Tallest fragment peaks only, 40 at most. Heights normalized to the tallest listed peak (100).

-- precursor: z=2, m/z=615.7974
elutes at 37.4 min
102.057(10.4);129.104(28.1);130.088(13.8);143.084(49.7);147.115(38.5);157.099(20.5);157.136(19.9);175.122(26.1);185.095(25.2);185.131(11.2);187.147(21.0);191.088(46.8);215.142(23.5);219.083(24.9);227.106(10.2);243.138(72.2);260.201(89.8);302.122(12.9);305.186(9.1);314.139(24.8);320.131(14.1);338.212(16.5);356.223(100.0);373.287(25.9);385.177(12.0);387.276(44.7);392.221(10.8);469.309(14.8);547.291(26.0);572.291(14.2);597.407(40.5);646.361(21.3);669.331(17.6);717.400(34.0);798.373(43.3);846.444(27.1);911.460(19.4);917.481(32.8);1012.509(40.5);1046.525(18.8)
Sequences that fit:
  SMTLENYSSAK, probability 0.99
Molecular formula: C51H83N13O20S | Theoretical neutral mass: 1229.5598 Da | Share of listed intensity explained: 29% | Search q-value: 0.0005 | Protein: DNA-directed RNA polymerase subunit omega (rpoZ, A0A291KIU7) | Position in protein: 37-47 | Species: Brochothrix thermosphacta | Termini: one end was not made by the enzyme | Residues the ladder does not order: S1-M2, N6-Y7, S9-A10
Annotated peaks:
- Imm-E, 102.057
- y(1)-H2O, 129.104
- y(1)-NH3, 130.088
- y(1), 147.115
- a(2), 191.088
- b(2), 219.083
- b(3)-H2O, 302.122
- y(3), 305.186
- b(3), 320.131
- y(4), 392.221
- y(6), 669.331
- y(7), 798.373
- y(8), 911.460
- y(9), 1012.509

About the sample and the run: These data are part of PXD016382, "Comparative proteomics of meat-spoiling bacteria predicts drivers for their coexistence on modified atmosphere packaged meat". Experimental condition: material: bacterial cells; medium: meat simulation medium; time: exponential growth phase. Protease for the digest: trypsin. Acquired on Q Exactive HF-X with HCD.